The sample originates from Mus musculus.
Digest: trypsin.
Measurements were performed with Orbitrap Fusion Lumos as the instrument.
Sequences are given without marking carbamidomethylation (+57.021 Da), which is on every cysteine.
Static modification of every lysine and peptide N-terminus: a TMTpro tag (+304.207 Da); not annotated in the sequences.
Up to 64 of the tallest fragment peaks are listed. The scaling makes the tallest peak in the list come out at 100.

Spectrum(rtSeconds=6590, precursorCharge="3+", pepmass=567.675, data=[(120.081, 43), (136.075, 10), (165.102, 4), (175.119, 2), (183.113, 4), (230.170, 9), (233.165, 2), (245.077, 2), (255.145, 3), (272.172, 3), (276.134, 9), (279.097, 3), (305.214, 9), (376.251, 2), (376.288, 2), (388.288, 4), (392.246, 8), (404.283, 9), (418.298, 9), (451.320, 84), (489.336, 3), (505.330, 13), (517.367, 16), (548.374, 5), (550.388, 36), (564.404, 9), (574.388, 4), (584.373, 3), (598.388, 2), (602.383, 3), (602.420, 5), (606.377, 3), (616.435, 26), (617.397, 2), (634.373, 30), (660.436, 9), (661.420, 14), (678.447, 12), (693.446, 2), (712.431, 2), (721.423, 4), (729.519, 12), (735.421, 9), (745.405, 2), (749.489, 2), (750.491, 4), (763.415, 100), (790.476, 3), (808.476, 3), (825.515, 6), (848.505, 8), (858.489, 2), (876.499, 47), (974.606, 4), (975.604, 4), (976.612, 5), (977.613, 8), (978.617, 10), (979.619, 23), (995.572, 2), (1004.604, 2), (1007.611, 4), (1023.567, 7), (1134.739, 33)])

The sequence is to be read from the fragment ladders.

The precursor appears at m/z 567.675 with charge 3+; its neutral mass is 1700.003 Da.

y series from the C-terminal end, starting value H2O + H+ (19.018):
y1 451.320: +432.302 = K(+304.21)
y2 550.388: +99.068 = V
y3 678.447: +128.059 = Q
y4 825.515: +147.068 = F
Delta (MH+ - last y): 875.50 = an open gap

b ions read from the N-terminal end; the starting point is a proton (1.007):
b1 392.246: +391.239 = S with the terminal +304.21
b2 505.330: +113.084 = L/I
b3 634.373: +129.043 = E
b4 763.415: +129.042 = E
b5 876.499: +113.084 = L/I
b6 1023.567: +147.068 = F
From the end of the b ladder to the whole peptide (MH+, less water): 659.43 = an open gap

So the match is SLEELFQVK, and its mass works out to 1700.001 Da. Caveat: nothing in these steps tells L from I.

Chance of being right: 99%
Annotated peaks:
m/z 763.415: b4
m/z 451.320: y1
m/z 876.499: b5
m/z 120.081: immonium F
m/z 550.388: y2
m/z 634.373: b3
m/z 661.420: y3-NH3
m/z 505.330: b2
m/z 678.447: y3
m/z 735.421: a4
m/z 305.214: tag ion
m/z 276.134: internal-FQ
m/z 660.436: y3-H2O
m/z 848.505: a5
m/z 392.246: b1
m/z 1023.567: b6
m/z 825.515: y4
m/z 606.377: a3
m/z 745.405: b4-H2O
m/z 995.572: a6
m/z 858.489: b5-H2O